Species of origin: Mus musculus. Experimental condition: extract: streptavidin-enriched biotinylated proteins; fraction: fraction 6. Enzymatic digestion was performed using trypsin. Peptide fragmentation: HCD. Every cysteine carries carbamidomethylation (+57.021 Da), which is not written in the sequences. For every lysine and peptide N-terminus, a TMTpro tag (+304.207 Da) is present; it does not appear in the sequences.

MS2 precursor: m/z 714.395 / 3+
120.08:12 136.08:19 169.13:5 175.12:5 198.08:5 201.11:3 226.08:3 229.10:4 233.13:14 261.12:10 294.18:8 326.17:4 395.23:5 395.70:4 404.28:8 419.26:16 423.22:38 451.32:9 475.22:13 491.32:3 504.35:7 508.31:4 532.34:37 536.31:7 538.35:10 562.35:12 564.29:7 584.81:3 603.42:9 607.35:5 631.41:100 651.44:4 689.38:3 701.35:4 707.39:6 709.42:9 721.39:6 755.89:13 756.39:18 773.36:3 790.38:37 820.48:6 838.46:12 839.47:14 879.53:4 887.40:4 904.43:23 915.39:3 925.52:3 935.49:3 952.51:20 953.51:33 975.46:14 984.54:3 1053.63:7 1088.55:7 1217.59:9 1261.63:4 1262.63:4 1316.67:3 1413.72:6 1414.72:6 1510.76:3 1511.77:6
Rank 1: NLVPPVELANPENQFR
ID confidence: 99%
Other contenders: -
Intensity explained: 61% | Bonds covered: 12 of 15 | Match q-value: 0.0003 | Observed mass: 2140.163 Da
Labelled peaks: 120.08 is immonium F, 175.12 is y1, 294.18 is internal VPP, 326.17 is internal PVE, 395.70 is y6^2, 419.26 is b1, 423.22 is internal PPVE, 504.35 is a2, 532.34 is b2, 536.31 is internal PPVEL, 564.29 is y4, 603.42 is a3, 607.35 is internal PPVELA, 631.41 is b3, 755.89 is y13^2, 756.39 is y13^2 13C, 773.36 is y6-NH3, 790.38 is y6, 887.40 is y7-NH3, 904.43 is y7, 975.46 is y8, 1053.63 is b7, 1088.55 is y9, 1217.59 is y10, 1316.67 is y11, 1413.72 is y12, 1414.72 is y12 13C, 1510.76 is y13, 1511.77 is y13 13C